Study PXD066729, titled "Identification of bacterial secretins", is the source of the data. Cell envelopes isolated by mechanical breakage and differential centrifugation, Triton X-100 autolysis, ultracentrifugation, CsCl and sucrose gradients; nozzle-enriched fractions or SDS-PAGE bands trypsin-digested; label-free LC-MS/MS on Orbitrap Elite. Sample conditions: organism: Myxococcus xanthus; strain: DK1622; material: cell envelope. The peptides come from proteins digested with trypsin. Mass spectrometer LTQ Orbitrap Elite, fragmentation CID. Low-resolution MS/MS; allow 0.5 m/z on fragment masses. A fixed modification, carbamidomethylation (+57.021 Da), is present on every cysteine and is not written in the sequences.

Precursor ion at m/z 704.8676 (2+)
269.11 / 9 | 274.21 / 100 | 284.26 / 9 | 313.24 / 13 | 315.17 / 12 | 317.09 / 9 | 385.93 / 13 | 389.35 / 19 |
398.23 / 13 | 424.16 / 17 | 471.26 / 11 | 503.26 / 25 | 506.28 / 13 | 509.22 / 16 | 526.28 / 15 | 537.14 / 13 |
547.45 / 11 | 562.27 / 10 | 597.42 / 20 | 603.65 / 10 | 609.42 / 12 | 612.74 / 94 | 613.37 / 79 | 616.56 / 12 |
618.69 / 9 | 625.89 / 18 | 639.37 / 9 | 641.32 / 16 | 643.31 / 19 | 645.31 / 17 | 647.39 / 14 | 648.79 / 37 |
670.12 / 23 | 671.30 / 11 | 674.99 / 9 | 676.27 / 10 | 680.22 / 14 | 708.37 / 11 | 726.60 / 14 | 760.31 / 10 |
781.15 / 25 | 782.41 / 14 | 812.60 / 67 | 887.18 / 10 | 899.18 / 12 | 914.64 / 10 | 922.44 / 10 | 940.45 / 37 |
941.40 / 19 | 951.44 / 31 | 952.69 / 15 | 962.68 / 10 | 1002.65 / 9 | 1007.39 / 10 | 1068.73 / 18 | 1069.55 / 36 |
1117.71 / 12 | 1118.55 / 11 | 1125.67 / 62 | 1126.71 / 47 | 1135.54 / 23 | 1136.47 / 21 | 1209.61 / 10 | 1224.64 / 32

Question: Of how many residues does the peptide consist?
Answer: Residues: 13.

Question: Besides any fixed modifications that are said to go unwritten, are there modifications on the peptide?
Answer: No.

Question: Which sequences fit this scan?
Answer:
1. LAVGGAQEFFDVR (0.99)

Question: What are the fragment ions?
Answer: 274.21 y2, 389.35 y3, 812.60 y6, 940.45 y7, 1068.73 y9, 1125.67 y10, 1224.64 y11, 612.74 y11(2+), 648.79 y12(2+), 284.26 b3, 398.23 b5, 597.42 b7, 726.60 b8, 1135.54 b11, 708.37 b8-H2O, 1002.65 b10-H2O, 1117.71 b11-H2O, 313.24 a4, 941.40 y7 13C, 1126.71 y10 13C

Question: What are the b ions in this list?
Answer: b3, b5, b7, b8 and b11.

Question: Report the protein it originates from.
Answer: Siderophore biosynthesis aminotransferase (MXAN_3640, Q1D696, Myxococcus xanthus), residues 252 to 264.

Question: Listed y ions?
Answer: y2, y3, y6, y7, y9, y10, y11 and y12.

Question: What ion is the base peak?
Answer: Ion: y2. m/z: 274.21. Corresponds to the last 2 residues (VR), charge 1+.